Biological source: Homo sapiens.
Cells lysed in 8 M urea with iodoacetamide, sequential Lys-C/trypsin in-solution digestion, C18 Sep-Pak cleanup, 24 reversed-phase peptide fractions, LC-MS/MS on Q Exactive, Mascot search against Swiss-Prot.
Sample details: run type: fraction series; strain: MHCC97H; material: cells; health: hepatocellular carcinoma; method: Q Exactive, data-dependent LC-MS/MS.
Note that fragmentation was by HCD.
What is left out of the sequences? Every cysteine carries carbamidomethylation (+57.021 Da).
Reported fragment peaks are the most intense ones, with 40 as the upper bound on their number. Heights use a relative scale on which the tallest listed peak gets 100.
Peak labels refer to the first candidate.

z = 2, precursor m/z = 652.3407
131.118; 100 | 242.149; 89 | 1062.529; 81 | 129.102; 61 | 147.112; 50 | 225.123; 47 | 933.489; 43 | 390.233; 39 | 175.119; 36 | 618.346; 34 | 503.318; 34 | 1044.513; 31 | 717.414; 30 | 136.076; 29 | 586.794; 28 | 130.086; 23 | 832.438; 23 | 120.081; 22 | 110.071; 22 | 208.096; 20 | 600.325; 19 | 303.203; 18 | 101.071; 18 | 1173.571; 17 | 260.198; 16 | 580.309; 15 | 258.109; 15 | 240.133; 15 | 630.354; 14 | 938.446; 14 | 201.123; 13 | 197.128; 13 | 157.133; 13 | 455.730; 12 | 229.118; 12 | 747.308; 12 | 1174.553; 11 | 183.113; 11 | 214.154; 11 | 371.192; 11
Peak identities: imm. Q (101.071) | y_1-H2O (129.102) | y_1-NH3 (130.086) | y_1 (147.112) | LS-H2O internal (183.113) | LS internal (201.123) | a_2 (214.154) | b_2-NH3 (225.123) | DL internal (229.118) | b_2 (242.149) | QE internal (258.109) | y_3 (303.203) | b_3 (371.192) | y_4 (390.233) | y_5 (503.318) | y_11-H2O++ (586.794) | y_6 (618.346) | y_7 (717.414) | y_8 (832.438) | y_9 (933.489) | y_10-H2O (1044.513) | y_10 (1062.529) | y_11-NH3 (1173.571)
Potential peptides:
1. LQETDVDLSGVK [very strong, 99%]
Molecular formula: C55H94N14O22; Theoretical neutral mass: 1302.6667 Da; Precursor error: +0.1 ppm; Matched intensity: 66%; Bond coverage: 9 of 11; From protein: NADPH--cytochrome P450 reductase (POR, P16435); Protein's organism: Homo sapiens; Stretches of unproven order: L1-Q2, G10-V11